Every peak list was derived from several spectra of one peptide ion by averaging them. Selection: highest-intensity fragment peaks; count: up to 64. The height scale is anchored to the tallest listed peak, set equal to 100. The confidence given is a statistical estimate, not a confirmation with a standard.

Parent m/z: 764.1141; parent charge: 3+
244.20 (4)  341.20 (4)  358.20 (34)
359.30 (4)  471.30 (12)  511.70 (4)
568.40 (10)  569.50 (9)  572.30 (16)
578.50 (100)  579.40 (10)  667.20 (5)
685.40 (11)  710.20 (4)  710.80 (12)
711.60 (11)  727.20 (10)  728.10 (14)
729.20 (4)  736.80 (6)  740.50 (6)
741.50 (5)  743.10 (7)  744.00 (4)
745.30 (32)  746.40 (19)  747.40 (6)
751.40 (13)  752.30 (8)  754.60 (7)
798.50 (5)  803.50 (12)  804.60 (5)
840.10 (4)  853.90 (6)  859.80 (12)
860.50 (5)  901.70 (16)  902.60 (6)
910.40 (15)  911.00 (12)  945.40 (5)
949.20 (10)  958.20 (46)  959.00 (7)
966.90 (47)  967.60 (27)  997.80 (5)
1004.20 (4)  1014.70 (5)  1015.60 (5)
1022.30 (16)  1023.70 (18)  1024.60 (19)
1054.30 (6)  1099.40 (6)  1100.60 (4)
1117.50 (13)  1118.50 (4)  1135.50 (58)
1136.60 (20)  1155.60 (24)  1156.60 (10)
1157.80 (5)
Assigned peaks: 244.20 = y2 +PK | 358.20 = y3 +N | 471.30 = y4 +I | 572.30 = y5 +T | 685.40 = y6 +L | 798.50 = y7 +L | 945.40 = y8 +M(ox) | 1155.60 = y10 +PL | 578.50 = y10(2+) | 1022.30 = b9 | 511.70 = b9(2+) | 1135.50 = b10 +I | 803.50 = b14(2+) | 859.80 = b15(2+) +L | 910.40 = b16(2+) +T | 966.90 = b17(2+) +I | 341.20 = y3-NH3 | 1117.50 = b10-H2O | 901.70 = b16-H2O(2+) | 958.20 = b17-H2O(2+) | 568.40 = b10(2+) or y15(3+) | 359.30 = y3 isotope | 1118.50 = b10-H2O isotope | 1136.60 = b10 isotope | 1156.60 = y10 isotope
Best hit: ELTLMALHIIPLM(ox)LLTINPK, 99%
PTMs: oxidation on M13
Molecular formula: C106H184N24O27S2
Calculated monoisotopic mass: 2289.3204 Da
Matched intensity: 59%
Protein match: NADH-ubiquinone oxidoreductase chain 4 (Mt-nd4, P05508)
Species: Rattus norvegicus
Order taken from the database: E1-I9, P11-L12, P19-K20

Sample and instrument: Source species: Rattus norvegicus. The peptide ions were fragmented by CID. MS2 resolution: low (0.5 m/z tolerance).